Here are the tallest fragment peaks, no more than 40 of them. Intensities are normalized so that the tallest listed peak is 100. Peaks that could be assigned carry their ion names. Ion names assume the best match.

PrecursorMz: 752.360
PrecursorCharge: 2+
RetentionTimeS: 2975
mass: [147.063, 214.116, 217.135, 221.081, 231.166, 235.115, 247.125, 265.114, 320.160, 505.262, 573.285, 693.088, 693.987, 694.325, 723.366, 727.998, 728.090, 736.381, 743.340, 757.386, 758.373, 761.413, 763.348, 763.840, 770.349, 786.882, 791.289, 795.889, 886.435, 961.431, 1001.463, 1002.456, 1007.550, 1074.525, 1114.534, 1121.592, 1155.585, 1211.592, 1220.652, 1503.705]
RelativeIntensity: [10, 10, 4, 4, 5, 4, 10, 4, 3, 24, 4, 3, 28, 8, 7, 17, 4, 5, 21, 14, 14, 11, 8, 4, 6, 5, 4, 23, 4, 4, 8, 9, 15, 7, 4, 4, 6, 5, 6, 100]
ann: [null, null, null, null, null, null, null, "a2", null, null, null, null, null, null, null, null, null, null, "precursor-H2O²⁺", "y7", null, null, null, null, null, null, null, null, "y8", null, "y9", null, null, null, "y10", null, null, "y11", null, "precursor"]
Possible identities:
1. EYPLDEPAEDAVR (90%)
PTMs: none; Elemental formula: C65H98N16O25; Theoretical neutral mass: 1502.6889 Da; Bond coverage: 5 of 12; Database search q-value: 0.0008; Precursor neutral mass: 1502.705 Da; Order not fixed by the main ion series: E1-Y2, P7-R13

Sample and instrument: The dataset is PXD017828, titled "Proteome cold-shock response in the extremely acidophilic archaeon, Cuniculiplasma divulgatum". The sample was prepared from Cuniculiplasma divulgatum. Sample conditions: strain: S5 (JCM 30642T); material: cells; medium: modified DSMZ medium 88. The proteins had been digested by trypsin.